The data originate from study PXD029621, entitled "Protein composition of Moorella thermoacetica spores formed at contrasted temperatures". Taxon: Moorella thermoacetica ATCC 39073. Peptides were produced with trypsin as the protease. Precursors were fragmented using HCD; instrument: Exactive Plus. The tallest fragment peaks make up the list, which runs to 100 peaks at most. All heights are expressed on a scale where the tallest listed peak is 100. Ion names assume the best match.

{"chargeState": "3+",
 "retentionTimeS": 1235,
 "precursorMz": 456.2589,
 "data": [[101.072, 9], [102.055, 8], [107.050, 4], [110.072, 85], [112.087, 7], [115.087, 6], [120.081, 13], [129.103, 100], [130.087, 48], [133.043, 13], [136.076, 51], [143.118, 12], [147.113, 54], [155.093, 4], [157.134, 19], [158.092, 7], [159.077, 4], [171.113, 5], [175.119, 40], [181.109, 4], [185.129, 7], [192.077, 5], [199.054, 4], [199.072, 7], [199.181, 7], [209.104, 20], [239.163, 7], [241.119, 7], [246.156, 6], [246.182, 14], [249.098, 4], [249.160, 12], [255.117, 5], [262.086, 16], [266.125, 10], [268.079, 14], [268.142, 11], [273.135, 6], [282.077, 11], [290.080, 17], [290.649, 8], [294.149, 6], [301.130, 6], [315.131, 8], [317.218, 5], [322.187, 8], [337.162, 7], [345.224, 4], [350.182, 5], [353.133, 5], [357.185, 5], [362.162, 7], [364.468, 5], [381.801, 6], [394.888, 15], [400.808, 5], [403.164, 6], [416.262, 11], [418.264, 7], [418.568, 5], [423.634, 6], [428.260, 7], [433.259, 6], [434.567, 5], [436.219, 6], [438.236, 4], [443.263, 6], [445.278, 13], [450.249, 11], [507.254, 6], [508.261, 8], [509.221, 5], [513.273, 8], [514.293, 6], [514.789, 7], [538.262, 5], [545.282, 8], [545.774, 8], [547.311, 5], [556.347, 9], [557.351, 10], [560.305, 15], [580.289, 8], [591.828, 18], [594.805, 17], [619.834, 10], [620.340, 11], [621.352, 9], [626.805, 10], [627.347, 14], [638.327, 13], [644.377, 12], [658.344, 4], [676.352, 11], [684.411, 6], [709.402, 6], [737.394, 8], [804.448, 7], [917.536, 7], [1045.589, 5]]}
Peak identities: 147.113 y1 +K, 317.218 y3 +GL, 418.264 y4 +T, 547.311 y5 +E, 676.352 y6 +E, 804.448 y7 +K, 917.536 y8 +I, 1045.589 y9 +Q, 591.828 y10²⁺ +H, 394.888 y10³⁺, 627.347 y11²⁺ +A, 418.568 y11³⁺, 185.129 b2 +LA, 322.187 b3 +H, 450.249 b4 +Q, 129.103 y1-H2O, 130.087 y1-NH3, 658.344 y6-H2O, 514.293 y9-H2O²⁺, 514.789 y9-NH3²⁺, 157.134 a2, 337.162 int. AHQ, 101.072 immonium Q, 102.055 immonium E, 110.072 immonium H
Best candidate: LAHQIKEETGLK - 0.90
Modified residues: none
Theoretical neutral mass: 1365.7616 Da
Matched intensity: 41%
Order not shown by the fragments: G10-L11